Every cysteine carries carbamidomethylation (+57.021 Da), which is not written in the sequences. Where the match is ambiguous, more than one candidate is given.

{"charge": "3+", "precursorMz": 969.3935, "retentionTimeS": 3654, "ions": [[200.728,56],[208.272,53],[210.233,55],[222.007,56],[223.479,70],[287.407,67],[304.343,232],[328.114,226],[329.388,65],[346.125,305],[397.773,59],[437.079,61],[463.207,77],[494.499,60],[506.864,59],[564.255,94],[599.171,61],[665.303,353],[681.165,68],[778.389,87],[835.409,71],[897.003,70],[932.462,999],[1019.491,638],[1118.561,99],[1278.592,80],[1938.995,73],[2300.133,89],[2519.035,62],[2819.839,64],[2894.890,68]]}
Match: ESEICCFNGCQNECVSPGLTTCQR, 90%
Mods: only the fixed ones
Chemical formula: C113H180N36O44S5
Theoretical neutral mass: 2905.1558 Da
Intensity explained: 68%
Bonds covered: 10 of 23
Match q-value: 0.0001
Fragment ions: {"b3-H2O+": 328.114, "b3+": 346.125, "y3+": 463.207, "y4+": 564.255, "y5+": 665.303, "y6+": 778.389, "y7+": 835.409, "y8+": 932.462, "y9+": 1019.491, "y10+": 1118.561, "y11+": 1278.592}

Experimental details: Digest: trypsin. Instrument: Q Exactive.